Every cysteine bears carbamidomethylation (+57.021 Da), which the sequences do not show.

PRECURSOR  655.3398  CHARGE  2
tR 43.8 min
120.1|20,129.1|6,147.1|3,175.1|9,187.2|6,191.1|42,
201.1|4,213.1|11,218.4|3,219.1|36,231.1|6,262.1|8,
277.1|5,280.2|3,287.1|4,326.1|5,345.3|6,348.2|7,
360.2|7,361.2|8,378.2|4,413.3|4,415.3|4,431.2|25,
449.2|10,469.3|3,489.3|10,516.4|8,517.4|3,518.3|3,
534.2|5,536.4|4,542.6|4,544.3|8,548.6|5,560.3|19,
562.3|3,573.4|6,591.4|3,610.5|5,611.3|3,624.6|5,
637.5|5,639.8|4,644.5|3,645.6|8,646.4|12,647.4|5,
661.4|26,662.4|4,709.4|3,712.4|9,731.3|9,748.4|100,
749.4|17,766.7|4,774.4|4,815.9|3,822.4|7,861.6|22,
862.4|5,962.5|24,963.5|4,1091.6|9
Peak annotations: imm(F) (120.1), y1 (175.1), a2 (191.1), b2-H2O (201.1), b2 (219.1), y2 (262.1), b3 (348.2), y3 (361.2), b4-H2O (431.2), b4 (449.2), y4 (489.3), a5 (534.2), b5-H2O (544.3), y5 (560.3), b5 (562.3), p-H2O++ (646.4), y6 (661.4), y6 M+1 (662.4), y7 (748.4), y7 M+1 (749.4), y8 (861.6), y8 M+1 (862.4), y9 (962.5), y9 M+1 (963.5), y10 (1091.6)
Likeliest peptide: AFETISTAQVSR
Conf.: 0.99
Modifications: none | Calculated mass: 1308.6674 Da | Mass error: -1.8 ppm | Cleavages seen: 10 of 11 | Neutral mass: 1308.665 Da | Order not shown by the fragments: A1-F2

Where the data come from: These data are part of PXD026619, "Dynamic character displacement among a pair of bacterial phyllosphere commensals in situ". Species listed for the study: Rhizobium sp. Leaf68 and Sphingomonas sp. Leaf257. Proteins were proteolysed with trypsin. Fragmentation by HCD; spectra measured on Orbitrap Fusion. Fragment m/z values are accurate only to about 0.5.